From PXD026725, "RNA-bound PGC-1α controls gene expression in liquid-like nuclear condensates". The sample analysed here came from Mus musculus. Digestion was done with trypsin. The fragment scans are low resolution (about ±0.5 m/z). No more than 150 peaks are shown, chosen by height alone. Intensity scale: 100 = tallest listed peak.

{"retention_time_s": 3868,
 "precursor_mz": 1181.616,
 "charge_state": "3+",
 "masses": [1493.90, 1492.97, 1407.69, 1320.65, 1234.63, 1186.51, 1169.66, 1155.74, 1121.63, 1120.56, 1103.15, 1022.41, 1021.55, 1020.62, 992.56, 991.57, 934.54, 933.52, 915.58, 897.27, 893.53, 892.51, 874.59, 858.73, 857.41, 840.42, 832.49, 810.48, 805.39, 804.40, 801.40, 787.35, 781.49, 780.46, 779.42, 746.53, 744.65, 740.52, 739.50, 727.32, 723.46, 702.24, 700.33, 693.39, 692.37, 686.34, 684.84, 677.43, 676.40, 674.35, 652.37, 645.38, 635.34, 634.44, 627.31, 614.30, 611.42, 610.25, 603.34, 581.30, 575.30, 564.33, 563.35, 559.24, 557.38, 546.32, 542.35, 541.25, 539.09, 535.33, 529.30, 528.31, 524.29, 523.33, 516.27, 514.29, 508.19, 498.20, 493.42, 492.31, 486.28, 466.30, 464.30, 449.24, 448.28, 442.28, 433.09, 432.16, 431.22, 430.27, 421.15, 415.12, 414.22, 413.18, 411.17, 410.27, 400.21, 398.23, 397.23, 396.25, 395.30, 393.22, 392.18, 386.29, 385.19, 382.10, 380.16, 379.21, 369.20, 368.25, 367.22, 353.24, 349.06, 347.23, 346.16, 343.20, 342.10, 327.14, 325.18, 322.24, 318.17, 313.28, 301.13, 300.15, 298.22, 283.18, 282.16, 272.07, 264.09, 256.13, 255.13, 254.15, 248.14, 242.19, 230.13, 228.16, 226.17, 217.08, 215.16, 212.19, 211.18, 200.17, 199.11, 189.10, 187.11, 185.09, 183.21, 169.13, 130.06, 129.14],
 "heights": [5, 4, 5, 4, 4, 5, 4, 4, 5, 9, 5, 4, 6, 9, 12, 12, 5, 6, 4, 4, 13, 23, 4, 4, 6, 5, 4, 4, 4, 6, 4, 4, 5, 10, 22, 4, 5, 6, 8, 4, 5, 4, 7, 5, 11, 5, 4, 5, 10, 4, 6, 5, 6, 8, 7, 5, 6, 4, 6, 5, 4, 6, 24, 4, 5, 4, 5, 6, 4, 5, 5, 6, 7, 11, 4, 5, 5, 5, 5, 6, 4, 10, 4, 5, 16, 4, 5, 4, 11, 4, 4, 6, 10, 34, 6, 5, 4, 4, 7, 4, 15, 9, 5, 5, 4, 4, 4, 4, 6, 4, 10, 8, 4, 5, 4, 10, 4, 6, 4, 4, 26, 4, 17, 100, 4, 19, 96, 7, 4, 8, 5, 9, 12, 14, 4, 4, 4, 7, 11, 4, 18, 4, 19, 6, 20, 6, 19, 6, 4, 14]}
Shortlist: {"DTTLQPLAPIALKESPSSQSASSLEVLSEDTVTK": "99%"}
PTMs: none; Monoisotopic mass: 3541.8251 Da; Cleavages seen: 16 of 33; From protein: Nascent polypeptide-associated complex subunit alpha, muscle-specific form (Naca, P70670); Protein's organism: Mus musculus
Matched peaks:
| m/z | ion |
|---|---|
| 129.14 | y1-H2O |
| 189.10 | a2 |
| 199.11 | b2-H2O |
| 217.08 | b2 |
| 248.14 | y2 |
| 282.16 | y5^2 |
| 300.15 | b3-H2O |
| 318.17 | b3 |
| 347.23 | y3 |
| 413.18 | b4-H2O |
| 414.22 | b4-H2O isotope |
| 430.27 | y4-H2O |
| 431.22 | b4 |
| 432.16 | b4 isotope |
| 448.28 | y4 |
| 449.24 | y4 isotope |
| 541.25 | b5-H2O |
| 546.32 | y5-NH3 |
| 559.24 | b5 |
| 563.35 | y5 |
| 564.33 | y5 isotope |
| 674.35 | y6-H2O |
| 692.37 | y6 |
| 693.39 | y6 isotope |
| 779.42 | y7 |
| 780.46 | y7 isotope |
| 840.42 | b8 |
| 892.51 | y8 |
| 893.53 | y8 isotope |
| 991.57 | y9 |
| 1120.56 | y10 |
| 1320.65 | y12 |
| 1407.69 | y13 |